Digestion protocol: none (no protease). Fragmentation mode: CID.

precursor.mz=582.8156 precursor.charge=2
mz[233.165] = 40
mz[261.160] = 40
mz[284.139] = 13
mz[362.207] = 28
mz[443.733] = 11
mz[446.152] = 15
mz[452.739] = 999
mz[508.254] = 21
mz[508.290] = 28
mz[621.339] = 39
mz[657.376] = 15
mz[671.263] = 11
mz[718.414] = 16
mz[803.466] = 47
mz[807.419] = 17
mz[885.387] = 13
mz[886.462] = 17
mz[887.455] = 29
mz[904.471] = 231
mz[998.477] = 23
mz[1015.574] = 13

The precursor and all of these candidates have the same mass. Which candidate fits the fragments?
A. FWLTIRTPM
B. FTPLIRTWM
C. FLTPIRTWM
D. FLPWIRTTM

D

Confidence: very high
Fragment matches: 233.165 -> a2; 261.160 -> b2; 284.139 -> internal PW; 443.733 -> y7-H2O 2+; 452.739 -> y7 2+; 508.254 -> y4; 508.290 -> b8 2+; 621.339 -> y5; 657.376 -> b5; 807.419 -> y6; 886.462 -> y7-H2O; 904.471 -> y7; 1015.574 -> b8
Likely also present: SEDNPQTLLF [z=2] - 446.152 -> b4; 671.263 -> b6; 718.414 -> y6; 998.477 -> b9